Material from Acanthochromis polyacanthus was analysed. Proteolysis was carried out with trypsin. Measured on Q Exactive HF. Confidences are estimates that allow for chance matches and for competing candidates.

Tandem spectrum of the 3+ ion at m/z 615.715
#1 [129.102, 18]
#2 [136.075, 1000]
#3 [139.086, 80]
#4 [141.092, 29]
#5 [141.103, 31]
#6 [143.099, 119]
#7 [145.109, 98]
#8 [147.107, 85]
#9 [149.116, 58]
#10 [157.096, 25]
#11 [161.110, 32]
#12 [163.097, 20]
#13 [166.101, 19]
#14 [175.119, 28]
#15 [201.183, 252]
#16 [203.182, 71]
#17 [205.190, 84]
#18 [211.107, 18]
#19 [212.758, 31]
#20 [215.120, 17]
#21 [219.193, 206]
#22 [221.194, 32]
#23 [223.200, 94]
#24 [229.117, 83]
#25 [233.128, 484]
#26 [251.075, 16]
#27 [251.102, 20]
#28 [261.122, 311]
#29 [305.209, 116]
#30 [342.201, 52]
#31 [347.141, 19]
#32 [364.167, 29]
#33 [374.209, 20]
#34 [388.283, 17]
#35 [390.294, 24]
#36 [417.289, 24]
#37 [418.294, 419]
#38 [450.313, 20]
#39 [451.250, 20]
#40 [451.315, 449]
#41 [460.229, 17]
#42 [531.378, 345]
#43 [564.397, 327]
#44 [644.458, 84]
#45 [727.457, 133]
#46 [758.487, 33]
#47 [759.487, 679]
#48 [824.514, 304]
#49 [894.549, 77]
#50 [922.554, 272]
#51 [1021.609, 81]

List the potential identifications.
(+304.21)-LILDYVPYIK(+304.21) - 99%

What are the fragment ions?
imm. Y at 136.08, b4 at 759.49, int. PY-CO at 233.13, y1 at 451.32, b1 at 418.29, b2 at 531.38, y2 at 564.40, int. PY at 261.12, y4 at 824.51, b5 at 922.55, y3 at 727.46, whole tag at 305.21, b3 at 644.46, int. LD at 229.12, b6 at 1021.61, a5 at 894.55, int. ILD at 342.20, a1 at 390.29